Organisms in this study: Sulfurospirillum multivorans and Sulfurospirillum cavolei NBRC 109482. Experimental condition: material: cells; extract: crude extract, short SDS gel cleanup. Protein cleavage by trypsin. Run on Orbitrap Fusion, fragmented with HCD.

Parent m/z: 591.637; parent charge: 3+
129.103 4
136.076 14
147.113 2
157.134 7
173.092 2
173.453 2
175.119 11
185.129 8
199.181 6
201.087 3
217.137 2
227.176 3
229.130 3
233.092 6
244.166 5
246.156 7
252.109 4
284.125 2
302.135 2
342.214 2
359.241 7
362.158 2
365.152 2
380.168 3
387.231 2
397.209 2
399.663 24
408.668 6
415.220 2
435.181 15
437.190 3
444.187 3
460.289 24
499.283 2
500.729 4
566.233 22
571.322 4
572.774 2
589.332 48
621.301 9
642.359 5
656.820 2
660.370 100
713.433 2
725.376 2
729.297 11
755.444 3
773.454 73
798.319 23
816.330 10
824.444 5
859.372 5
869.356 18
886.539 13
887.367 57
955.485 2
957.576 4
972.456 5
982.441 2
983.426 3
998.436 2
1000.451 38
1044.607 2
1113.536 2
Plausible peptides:
1. HNQGEYSAIIAETIAR	0.99
Modifications: none
Elemental formula: C76H121N23O26
Calculated monoisotopic mass: 1771.8853 Da
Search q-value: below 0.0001
From protein: L-proline glycine betaine binding ABC transporter protein ProX (proX, A0AA86AIF1)
Protein positions: 189-204
Taxon: Sulfurospirillum multivorans
Neutral mass: 1771.889 Da
Order not fixed by the main ion series: H1-N2
Fragment matches: imm(Y) = 136.076, int AI-CO = 157.134, int AE-CO = 173.092, y1 = 175.119, int AI = 185.129, int II-CO = 199.181, int AE = 201.087, int II = 227.176, y2-NH3 = 229.130, y2 = 246.156, b2 = 252.109, int AET-H2O = 284.125, int AET = 302.135, y3-NH3 = 342.214, y3 = 359.241, b3-H2O = 362.158, b6^2 = 365.152, b3 = 380.168, y7^2 = 387.231, b7-H2O^2 = 399.663, b7^2 = 408.668, int IAET = 415.220, b8-H2O^2 = 435.181, b4 = 437.190, b8^2 = 444.187, y4 = 460.289, b9^2 = 500.729, b5 = 566.233, y5-H2O = 571.322, y5 = 589.332, y6-H2O = 642.359, y6 = 660.370, b6 = 729.297, y7-H2O = 755.444, y7 = 773.454, b7-H2O = 798.319, b7 = 816.330, a8 = 859.372, b8-H2O = 869.356, y8 = 886.539, b8 = 887.367, y9 = 957.576, a9 = 972.456, b9-H2O = 982.441, b9-NH3 = 983.426, b9 = 1000.451, y10 = 1044.607, b10 = 1113.536